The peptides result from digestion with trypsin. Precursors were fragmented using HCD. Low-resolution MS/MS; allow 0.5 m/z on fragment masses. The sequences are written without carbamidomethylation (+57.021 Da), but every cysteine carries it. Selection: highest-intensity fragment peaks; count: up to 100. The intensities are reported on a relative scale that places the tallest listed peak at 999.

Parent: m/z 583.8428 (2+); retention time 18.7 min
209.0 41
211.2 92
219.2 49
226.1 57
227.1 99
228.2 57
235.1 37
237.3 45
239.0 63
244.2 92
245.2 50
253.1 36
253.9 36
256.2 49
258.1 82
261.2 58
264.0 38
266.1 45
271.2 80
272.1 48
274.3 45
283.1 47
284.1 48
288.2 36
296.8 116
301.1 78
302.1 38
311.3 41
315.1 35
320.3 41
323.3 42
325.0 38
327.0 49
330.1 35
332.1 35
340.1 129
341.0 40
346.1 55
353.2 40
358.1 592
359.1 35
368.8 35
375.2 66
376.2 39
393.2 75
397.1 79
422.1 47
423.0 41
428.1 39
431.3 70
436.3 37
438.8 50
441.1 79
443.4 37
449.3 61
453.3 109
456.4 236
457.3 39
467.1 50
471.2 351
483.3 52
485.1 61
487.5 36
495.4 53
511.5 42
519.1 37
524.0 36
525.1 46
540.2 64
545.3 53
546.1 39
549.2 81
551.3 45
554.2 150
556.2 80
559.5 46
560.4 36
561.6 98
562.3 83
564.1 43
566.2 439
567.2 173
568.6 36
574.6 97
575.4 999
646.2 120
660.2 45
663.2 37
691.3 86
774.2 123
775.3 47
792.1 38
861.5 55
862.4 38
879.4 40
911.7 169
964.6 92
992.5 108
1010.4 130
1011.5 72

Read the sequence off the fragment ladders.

Neutral mass 1165.671 Da (precursor m/z 583.8428, 2+).

y ladder as read from the C-terminus, with water plus a proton (19.018) as the base:
y(n) 575.4: +556.4 = an unread stretch
y(n) 646.2: +70.8 = A
y(n) 911.7: +265.5 = possibly H + K/Q
y(n) 1010.4: +98.7 = V
Taking the last y ion from MH+ leaves 156.3 = R

Starting from a proton (1.007), the b series reads from the N-terminus:
b2 256.2: +255.2 = possibly R + V
b3 393.2: +137.0 = H
b(n) 691.3: +298.1 = an unread stretch
b(n) 879.4: +188.1 = possibly G + M, or S + T
b(n) 992.5: +113.1 = L/I
From the final b ion to the full peptide (MH+, water subtracted): 156.2 = R

b 393.2 plus y 646.2 differs from the neutral mass plus two protons by 128.3 = K/Q
b 691.3 plus y 575.4 differs from the neutral mass plus two protons by 99.0 = V

These singly charged ions give only part of the sequence: RVH(K/Q)AV<188.1>LR. L is written for L/I.

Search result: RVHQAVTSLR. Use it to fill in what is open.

TS weighs 188.080, for the gap of 188.1.
The peptide's calculated mass is 1165.668 Da.

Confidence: 0.99
Fragment ions: y5 = 575.4, y6 = 646.2, y8 = 911.7, y8^2+ = 456.4, y9 = 1010.4, b2 = 256.2, b3 = 393.2, b5^2+ = 296.8, b6 = 691.3, b8 = 879.4, b9 = 992.5, y3-NH3 = 358.1, b2-NH3 = 239.0, b8-H2O = 861.5, a9 = 964.6, y7 or b7-H2O = 774.2, prec-H2O^2+ = 574.6, y3-NH3 iso1 = 359.1, y9 iso1 = 1011.5